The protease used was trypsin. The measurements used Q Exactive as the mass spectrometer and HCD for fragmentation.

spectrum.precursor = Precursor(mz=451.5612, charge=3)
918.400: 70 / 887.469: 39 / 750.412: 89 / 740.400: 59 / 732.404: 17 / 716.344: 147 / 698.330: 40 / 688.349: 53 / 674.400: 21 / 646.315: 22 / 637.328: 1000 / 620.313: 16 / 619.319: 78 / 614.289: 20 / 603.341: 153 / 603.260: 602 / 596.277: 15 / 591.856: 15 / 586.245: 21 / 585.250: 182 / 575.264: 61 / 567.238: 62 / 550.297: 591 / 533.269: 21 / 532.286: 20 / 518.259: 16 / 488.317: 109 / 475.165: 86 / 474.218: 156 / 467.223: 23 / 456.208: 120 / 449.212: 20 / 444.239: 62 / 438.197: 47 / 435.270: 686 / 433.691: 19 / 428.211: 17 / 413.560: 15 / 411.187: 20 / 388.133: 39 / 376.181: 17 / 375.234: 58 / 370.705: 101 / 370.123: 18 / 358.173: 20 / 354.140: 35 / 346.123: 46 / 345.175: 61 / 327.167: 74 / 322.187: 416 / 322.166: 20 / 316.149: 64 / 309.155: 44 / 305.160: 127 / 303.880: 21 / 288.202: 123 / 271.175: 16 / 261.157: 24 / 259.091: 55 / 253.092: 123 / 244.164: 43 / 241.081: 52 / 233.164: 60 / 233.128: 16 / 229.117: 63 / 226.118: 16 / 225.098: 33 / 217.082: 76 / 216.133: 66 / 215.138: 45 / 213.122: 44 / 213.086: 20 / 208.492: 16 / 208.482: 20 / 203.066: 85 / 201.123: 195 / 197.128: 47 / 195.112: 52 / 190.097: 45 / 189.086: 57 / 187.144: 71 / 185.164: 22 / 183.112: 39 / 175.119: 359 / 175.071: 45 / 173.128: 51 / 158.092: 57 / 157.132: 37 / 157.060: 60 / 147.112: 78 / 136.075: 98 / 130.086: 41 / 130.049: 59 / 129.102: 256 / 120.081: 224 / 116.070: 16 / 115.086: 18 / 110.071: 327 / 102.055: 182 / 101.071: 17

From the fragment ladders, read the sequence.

Neutral mass 1351.662 Da (precursor m/z 451.5612, 3+).

The y series goes from the C-terminus, and its starting value is water plus a proton (19.018):
y1 175.119: +156.101 = R
y2 322.187: +147.068 = F
y3 435.270: +113.083 = L/I
y4 550.297: +115.027 = D
y5 637.328: +87.031 = S
y6 750.412: +113.084 = L/I
From: last y ion; to: whole peptide (MH+); difference: 602.26 = residues not identified by this step

b ladder as read from the N-terminus, with a proton (1.007) as the base:
b2 216.133: +215.126 = possibly K + S
b3 345.175: +129.042 = E
b4 474.218: +129.043 = E
b5 603.260: +129.042 = E
b6 716.344: +113.084 = L/I
b8 918.400: +202.056 = possibly D + S
From the end of the b ladder to the whole peptide (MH+, less water): 416.26 = residues not identified by this step

Reading, N- to C-terminus: <215.126>EEELSDLFR (unresolved stretches are given as masses). I and L are not distinguished.

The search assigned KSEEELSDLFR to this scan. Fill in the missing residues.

215.126: KS, 215.127 by calculation
Its calculated mass is 1351.662 Da, and the precursor gives 1351.662.

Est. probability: 0.99
Fragment assignments: 102.055 Imm-E, 120.081 Imm-F, 158.092 y1-NH3, 173.128 internal LS-CO, 175.071 internal SD-CO, 175.119 y1, 183.112 internal LS-H2O, 189.086 internal SE-CO, 201.123 internal LS, 203.066 internal SD, 216.133 b2, 217.082 internal SE, 229.117 internal DL, 233.164 internal LF-CO, 241.081 internal EE-H2O, 259.091 internal EE, 261.157 internal LF, 305.160 y2-NH3, 316.149 internal LSD, 322.187 y2, 327.167 b3-H2O, 345.175 b3, 346.123 internal SEE, 370.123 internal EEE-H2O, 388.133 internal EEE, 435.270 y3, 456.208 b4-H2O, 474.218 b4, 475.165 internal SEEE, 532.286 y4-H2O, 533.269 y4-NH3, 550.297 y4, 575.264 a5, 585.250 b5-H2O, 603.260 b5, 619.319 y5-H2O, 637.328 y5, 688.349 a6, 698.330 b6-H2O, 716.344 b6, 732.404 y6-H2O, 750.412 y6, 918.400 b8